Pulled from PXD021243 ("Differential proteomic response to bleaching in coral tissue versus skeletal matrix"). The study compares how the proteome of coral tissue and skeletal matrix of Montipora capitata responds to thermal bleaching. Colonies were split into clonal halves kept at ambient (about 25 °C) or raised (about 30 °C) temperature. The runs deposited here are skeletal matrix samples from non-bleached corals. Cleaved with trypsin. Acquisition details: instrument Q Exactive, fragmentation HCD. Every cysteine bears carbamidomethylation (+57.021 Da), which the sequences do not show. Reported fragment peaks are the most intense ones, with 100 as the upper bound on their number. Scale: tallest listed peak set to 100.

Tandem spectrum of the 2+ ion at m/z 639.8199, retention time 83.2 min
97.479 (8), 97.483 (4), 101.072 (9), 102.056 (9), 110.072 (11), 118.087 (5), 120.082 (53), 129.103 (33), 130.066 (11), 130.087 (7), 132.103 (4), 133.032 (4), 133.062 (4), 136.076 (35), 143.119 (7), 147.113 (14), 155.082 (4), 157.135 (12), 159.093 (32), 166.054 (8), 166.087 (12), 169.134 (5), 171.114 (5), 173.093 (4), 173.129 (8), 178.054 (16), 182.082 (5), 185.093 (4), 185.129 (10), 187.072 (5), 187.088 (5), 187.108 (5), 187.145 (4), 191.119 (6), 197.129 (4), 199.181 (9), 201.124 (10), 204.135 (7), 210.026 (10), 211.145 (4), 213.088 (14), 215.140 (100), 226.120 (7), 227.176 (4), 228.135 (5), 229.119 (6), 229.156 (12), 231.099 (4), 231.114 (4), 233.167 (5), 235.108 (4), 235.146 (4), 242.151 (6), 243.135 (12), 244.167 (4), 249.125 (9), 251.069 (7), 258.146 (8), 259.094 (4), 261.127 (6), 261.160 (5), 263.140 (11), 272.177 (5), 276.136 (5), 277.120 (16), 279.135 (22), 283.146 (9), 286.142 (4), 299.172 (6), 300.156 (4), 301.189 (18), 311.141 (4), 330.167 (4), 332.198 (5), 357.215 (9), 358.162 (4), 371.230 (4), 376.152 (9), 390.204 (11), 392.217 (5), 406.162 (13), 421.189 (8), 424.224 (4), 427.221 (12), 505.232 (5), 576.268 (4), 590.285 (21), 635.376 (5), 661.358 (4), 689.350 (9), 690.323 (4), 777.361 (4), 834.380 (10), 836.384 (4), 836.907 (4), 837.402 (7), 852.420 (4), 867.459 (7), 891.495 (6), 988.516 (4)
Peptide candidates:
1. AIFEEVYPDPV (near certain)
PTMs: none; Molecular formula: C61H87N11O19; Monoisotopic mass: 1277.6180 Da; Share of listed intensity explained: 35%; Order not shown by the fragments: A1-I2
Peak identities: imm E = 102.06 | y1 = 118.09 | imm F = 120.08 | imm Y = 136.08 | a2 = 157.14 | b2 = 185.13 | y2-H2O = 197.13 | y2 = 215.14 | y3 = 330.17 | b3 = 332.20 | int. EEV = 358.16 | int. YPD = 376.15 | int. IFE = 390.20 | int. FEE = 406.16 | y4 = 427.22 | int. FEEV = 505.23 | b5 = 590.29 | a6 = 661.36 | b6 = 689.35 | b7 = 852.42